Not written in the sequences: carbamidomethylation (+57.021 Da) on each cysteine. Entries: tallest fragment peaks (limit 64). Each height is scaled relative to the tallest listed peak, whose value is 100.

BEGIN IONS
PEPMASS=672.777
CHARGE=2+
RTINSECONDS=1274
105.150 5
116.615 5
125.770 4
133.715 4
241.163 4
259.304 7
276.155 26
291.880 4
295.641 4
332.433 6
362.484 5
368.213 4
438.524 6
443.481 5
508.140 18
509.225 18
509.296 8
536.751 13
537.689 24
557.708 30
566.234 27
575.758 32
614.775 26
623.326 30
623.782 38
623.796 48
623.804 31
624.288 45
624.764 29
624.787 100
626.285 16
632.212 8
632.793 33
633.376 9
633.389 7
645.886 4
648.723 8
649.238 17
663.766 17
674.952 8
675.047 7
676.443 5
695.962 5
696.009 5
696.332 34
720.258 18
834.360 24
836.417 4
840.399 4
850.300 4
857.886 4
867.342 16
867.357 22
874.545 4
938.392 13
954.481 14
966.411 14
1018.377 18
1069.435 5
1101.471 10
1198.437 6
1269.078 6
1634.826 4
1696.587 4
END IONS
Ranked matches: {"(pyro)-QRT(ph)AEAFSDEK": 0.90}
Molecular formula: C53H82N15O24P
Calculated mass: 1343.5395 Da
Matched intensity: 23%
Cleavages seen: 5 of 10
Taxon: Homo sapiens
Observed mass: 1343.539 Da
Residues the ladder does not order: Q1-E5, S8-D9
Labelled peaks: 624.288 = precursor-H3PO4++ isotope; 623.782 = precursor-H3PO4++; 696.332 = y6; 276.155 = y2; 720.258 = b6; 649.238 = b5; 663.766 = precursor-H2O++; 867.342 = b7; 632.212 = b5-NH3; 1198.437 = b10; 850.300 = b7-NH3

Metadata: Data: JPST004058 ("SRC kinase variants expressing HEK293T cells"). The material is from Homo sapiens. Conditions of this sample: strain: HEK293T; material: cell lysate; extract: TiO2 phosphopeptide enrichment; genotype: GFP only (control). Peptides were generated by digestion with trypsin.